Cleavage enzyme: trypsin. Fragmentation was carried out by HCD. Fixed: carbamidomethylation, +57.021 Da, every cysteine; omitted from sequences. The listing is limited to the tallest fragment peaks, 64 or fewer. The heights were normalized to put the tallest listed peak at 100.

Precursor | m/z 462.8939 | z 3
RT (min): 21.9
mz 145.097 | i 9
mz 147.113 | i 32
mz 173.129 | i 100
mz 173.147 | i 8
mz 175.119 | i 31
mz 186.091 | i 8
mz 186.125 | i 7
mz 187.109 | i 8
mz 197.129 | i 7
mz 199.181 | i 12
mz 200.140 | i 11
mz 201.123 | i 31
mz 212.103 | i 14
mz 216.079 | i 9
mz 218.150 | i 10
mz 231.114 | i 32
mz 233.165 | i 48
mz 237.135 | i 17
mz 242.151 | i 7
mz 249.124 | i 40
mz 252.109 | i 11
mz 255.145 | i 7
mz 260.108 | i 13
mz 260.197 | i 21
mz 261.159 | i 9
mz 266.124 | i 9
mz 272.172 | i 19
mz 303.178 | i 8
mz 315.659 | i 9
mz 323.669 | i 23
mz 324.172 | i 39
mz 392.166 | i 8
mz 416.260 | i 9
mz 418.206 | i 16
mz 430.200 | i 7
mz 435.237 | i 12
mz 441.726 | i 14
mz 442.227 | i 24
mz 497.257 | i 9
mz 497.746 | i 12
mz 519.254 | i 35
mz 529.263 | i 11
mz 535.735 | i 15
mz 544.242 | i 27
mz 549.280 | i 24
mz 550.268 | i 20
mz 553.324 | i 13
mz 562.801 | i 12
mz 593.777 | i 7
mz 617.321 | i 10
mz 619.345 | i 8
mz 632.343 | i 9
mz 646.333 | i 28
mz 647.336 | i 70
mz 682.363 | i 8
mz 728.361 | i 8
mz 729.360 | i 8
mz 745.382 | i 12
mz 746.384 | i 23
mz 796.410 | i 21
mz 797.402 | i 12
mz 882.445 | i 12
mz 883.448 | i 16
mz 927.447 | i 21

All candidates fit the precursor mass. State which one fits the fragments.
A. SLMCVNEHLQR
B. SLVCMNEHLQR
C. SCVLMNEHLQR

B
In terms of matched b and y ions, the counts are 8 for A, 10 for B and 7 for C.

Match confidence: 0.99
Labelled peaks: 173.129: a2 | 175.119: y1 | 201.123: b2 | 303.178: y2 | 416.260: y3 | 535.735: y8-NH3^2 | 544.242: y8^2 | 553.324: y4 | 593.777: y9^2 | 682.363: y5 | 796.410: y6 | 927.447: y7
Likely interfering peptide: GKEDVINLTNER [z=3] - 186.125: b2 | 418.206: y3 | 519.254: y4 | 529.263: b5 | 746.384: y6